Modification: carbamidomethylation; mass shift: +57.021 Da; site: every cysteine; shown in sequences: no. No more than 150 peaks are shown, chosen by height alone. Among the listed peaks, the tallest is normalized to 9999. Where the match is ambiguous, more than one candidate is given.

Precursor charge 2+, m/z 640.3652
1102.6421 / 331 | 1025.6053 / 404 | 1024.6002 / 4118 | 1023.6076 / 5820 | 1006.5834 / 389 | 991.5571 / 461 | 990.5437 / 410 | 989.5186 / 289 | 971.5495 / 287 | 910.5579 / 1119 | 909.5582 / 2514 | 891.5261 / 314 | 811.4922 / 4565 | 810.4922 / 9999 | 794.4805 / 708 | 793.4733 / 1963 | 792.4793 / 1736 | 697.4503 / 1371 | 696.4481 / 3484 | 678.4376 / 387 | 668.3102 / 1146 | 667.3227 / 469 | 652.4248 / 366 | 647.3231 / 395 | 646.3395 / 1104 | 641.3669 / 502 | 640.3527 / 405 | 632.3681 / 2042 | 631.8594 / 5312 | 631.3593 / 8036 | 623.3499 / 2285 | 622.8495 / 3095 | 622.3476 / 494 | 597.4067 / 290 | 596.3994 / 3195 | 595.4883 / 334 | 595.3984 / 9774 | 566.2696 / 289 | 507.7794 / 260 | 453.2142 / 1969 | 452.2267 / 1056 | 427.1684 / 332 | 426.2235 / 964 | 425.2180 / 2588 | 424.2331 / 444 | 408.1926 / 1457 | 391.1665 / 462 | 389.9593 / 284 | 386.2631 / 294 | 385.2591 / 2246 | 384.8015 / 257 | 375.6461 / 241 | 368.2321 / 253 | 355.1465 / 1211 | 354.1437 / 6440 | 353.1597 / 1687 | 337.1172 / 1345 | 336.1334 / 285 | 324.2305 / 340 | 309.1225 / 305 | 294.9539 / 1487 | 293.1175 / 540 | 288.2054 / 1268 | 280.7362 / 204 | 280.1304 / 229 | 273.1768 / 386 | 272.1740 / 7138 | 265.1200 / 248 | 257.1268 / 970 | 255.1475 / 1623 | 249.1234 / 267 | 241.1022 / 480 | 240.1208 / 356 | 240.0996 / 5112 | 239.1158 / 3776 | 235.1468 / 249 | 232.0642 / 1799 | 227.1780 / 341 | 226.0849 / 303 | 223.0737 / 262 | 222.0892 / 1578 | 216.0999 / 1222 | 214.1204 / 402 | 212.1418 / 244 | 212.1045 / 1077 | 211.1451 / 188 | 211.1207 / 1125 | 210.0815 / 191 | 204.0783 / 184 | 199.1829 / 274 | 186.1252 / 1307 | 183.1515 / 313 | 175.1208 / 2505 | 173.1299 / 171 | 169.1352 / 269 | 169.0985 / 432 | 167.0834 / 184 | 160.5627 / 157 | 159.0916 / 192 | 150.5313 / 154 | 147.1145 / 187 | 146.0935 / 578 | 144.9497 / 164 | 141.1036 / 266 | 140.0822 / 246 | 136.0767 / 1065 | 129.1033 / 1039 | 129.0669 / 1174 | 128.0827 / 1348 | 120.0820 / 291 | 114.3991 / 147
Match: QQNVNTPILPR
Assignment confidence: very high
Other contenders: n/a
Modified residues: none
Theoretical neutral mass: 1278.7044 Da
Share of listed intensity explained: 68%
Cleavages seen: 8 of 10
Protein match: Neutral cholesterol ester hydrolase 1 (NCEH1, Q6PIU2)
Taxon: Homo sapiens
Measured neutral mass: 1278.716 Da
Explained peaks: [(175.1208, "y1"), (272.1740, "y2"), (385.2591, "y3"), (595.3984, "y5"), (696.4481, "y6"), (810.4922, "y7"), (909.5582, "y8"), (1023.6076, "y9"), (257.1268, "b2"), (255.1475, "y2-NH3"), (368.2321, "y3-NH3"), (678.4376, "y6-H2O"), (792.4793, "y7-H2O"), (1006.5834, "y9-NH3"), (239.1158, "b2-H2O"), (240.0996, "b2-NH3"), (353.1597, "b3-H2O"), (354.1437, "b3-NH3"), (452.2267, "b4-H2O"), (453.2142, "b4-NH3"), (566.2696, "b5-H2O"), (667.3227, "b6-H2O"), (668.3102, "b6-NH3"), (990.5437, "b9-H2O"), (631.3593, "precursor-H2O 2+"), (183.1515, "internal PI-CO"), (186.1252, "internal NV-CO"), (199.1829, "internal IL-CO"), (211.1451, "internal PI"), (214.1204, "internal NV"), (216.0999, "internal NT"), (227.1780, "internal IL"), (324.2305, "internal PIL"), (240.1208, "b2-H2O M+1"), (241.1022, "b2-NH3 M+1"), (273.1768, "y2 M+1"), (355.1465, "b3-NH3 M+1"), (386.2631, "y3 M+1"), (596.3994, "y5 M+1"), (597.4067, "y5 M+2"), (631.8594, "precursor-H2O 2+ M+1"), (697.4503, "y6 M+1"), (811.4922, "y7 M+1"), (910.5579, "y8 M+1")]

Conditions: Biological source: Homo sapiens. Fragmentation: HCD.